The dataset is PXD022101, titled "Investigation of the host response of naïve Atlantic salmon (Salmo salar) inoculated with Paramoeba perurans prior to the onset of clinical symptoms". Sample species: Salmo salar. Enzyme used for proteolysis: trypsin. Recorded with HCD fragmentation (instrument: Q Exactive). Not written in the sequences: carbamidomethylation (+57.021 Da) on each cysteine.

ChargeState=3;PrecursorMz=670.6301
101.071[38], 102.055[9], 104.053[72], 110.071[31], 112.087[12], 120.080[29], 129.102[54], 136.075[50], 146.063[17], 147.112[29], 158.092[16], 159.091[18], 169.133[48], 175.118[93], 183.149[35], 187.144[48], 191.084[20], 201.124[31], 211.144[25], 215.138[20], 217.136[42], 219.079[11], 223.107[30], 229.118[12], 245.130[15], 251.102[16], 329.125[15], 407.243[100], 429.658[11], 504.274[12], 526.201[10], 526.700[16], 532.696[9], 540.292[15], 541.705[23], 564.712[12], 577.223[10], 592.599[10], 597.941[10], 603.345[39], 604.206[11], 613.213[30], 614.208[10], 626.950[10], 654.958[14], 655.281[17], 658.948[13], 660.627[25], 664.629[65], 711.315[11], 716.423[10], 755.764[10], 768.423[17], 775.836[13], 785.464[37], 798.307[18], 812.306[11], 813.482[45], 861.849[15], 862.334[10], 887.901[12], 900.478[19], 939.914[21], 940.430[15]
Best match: MSQLEQMSHDNGNLVLR plus a calcium ion in place of two protons (+37.947 Da), site not determined
Certainty: 90%
Peak assignments:
101.071[38] <imm Q>, 102.055[9] <?>, 104.053[72] <imm M>, 110.071[31] <imm H>, 112.087[12] <imm R-NH3>, 120.080[29] <?>, 129.102[54] <?>, 136.075[50] <?>, 146.063[17] <?>, 147.112[29] <?>, 158.092[16] <y1-NH3>, 159.091[18] <?>, 169.133[48] <?>, 175.118[93] <y1>, 183.149[35] <?>, 187.144[48] <?>, 191.084[20] <a2>, 201.124[31] <?>, 211.144[25] <?>, 215.138[20] <?>, 217.136[42] <?>, 219.079[11] <b2>, 223.107[30] <?>, 229.118[12] <?>, 245.130[15] <?>, 251.102[16] <?>, 329.125[15] <b3-H2O>, 407.243[100] <?>, 429.658[11] <?>, 504.274[12] <?>, 526.201[10] <?>, 526.700[16] <?>, 532.696[9] <?>, 540.292[15] <?>, 541.705[23] <?>, 564.712[12] <?>, 577.223[10] <?>, 592.599[10] <?>, 597.941[10] <y15+++>, 603.345[39] <?>, 604.206[11] <b10-H2O++>, 613.213[30] <b10++>, 614.208[10] <?>, 626.950[10] <y16+++>, 654.958[14] <?>, 655.281[17] <?>, 658.948[13] <?>, 660.627[25] <?>, 664.629[65] <precursor-H2O+++>, 711.315[11] <?>, 716.423[10] <?>, 755.764[10] <b13++>, 768.423[17] <y7-NH3>, 775.836[13] <y13++>, 785.464[37] <y7>, 798.307[18] <?>, 812.306[11] <b14++>, 813.482[45] <?>, 861.849[15] <b15++>, 862.334[10] <?>, 887.901[12] <y15-NH3++>, 900.478[19] <y8>, 939.914[21] <y16++>, 940.430[15] <?>